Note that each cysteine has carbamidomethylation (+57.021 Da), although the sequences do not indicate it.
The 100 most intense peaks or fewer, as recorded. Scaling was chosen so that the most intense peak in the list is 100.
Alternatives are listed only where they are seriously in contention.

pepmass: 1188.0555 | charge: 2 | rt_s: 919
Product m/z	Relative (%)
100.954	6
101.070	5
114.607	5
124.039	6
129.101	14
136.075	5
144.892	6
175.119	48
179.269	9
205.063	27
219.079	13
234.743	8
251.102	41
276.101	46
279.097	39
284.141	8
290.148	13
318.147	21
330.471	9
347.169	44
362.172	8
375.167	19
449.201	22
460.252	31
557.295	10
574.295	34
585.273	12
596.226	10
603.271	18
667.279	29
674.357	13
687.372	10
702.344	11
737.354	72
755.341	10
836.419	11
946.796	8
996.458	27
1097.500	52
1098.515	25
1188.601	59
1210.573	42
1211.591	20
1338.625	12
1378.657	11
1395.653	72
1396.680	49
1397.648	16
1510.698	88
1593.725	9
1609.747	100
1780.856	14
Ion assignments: [(175.119, "y(1)"), (290.148, "y(2)"), (347.169, "y(3)"), (460.252, "y(4)"), (574.295, "y(5)"), (737.354, "y(6)"), (836.419, "y(7)"), (996.458, "y(8)"), (1097.500, "y(9)"), (1210.573, "y(10)"), (1338.625, "y(11)"), (1395.653, "y(12)"), (1510.698, "y(13)"), (1609.747, "y(14)"), (279.097, "b(2)"), (449.201, "b(4)"), (596.226, "b(5)"), (667.279, "b(6)"), (1378.657, "y(12)-NH3"), (702.344, "b(7)-CH4SO"), (251.102, "a(2)"), (205.063, "internal GM(+15.99)"), (219.079, "internal M(+15.99)A"), (276.101, "internal GM(+15.99)A"), (318.147, "internal IGM(+15.99)"), (375.167, "internal LTC"), (101.070, "Q immonium"), (136.075, "Y immonium")]
Top hit: DYIGM(+15.99)AVVDGQLTCVYNLGDR
Confidence: 0.99
Modified residues: oxidation on M5 | Formula: C101H159N27O35S2 | Theoretical neutral mass: 2374.0933 Da | Error: +1.3 ppm | Intensity explained: 73% | Measured neutral mass: 2374.096 Da | Order not fixed by the main ion series: D1-Y2, I3-G4

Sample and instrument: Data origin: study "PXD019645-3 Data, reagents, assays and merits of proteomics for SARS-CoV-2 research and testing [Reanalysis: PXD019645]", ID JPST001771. Experimental condition: material: cells. Proteolysis was carried out with trypsin. The peptides were measured on Orbitrap Fusion Lumos.